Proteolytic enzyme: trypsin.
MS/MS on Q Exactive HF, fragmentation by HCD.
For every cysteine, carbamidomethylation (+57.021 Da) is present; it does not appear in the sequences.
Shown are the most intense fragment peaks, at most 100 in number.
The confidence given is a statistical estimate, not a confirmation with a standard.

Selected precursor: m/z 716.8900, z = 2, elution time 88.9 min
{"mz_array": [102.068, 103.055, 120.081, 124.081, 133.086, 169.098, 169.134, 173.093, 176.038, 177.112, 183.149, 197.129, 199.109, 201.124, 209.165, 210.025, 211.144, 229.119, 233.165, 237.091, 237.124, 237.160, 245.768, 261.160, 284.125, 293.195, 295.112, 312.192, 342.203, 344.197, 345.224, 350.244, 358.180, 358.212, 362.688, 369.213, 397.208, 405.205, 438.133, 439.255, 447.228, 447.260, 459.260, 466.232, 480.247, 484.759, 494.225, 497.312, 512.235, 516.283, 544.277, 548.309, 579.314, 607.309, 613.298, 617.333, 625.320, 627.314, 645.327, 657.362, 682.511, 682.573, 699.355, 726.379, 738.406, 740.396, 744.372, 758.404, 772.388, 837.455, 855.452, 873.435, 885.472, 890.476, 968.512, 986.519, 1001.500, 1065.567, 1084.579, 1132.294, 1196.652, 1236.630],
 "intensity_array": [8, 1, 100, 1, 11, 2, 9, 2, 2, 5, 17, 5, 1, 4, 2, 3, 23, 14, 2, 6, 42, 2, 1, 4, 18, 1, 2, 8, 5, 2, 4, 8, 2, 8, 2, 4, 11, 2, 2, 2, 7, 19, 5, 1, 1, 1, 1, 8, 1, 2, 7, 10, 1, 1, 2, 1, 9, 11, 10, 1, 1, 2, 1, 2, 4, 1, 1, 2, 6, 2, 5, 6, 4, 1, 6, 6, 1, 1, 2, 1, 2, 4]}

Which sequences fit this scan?
LDIPADLFTPLFA
P(correct): 0.99

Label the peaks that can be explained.
immonium F at 120.081, y2 at 237.124, int(IP) at 211.144, y4 at 447.260, int(PAD) at 284.125, int(IP-CO) at 183.149, b2 at 229.119, int(DIPA) at 397.208, int(PADLFT) at 645.327, y5 at 548.309, b6 at 625.320, int(PLF) at 358.212, int(TPL) at 312.192, int(ADLF) at 447.228, int(PADLF) at 544.277, b9-H2O at 968.512, b9 at 986.519, b3 at 342.203, int(LFTP) at 459.260, int(LF) at 261.160, b8 at 885.472, b7 at 738.406, a2 at 201.124, b11 at 1196.652, b4 at 439.255, int(PA) at 169.098, int(LF-CO) at 233.165, b10-H2O at 1065.567, b6-H2O at 607.309, int(TP) at 199.109

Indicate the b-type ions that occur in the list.
b2, b3, b4, b6, b7, b8, b9 and b11.

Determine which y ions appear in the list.
y2, y4 and y5.

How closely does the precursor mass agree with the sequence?
Theoretical m/z 716.8898; mass error +0.3 ppm.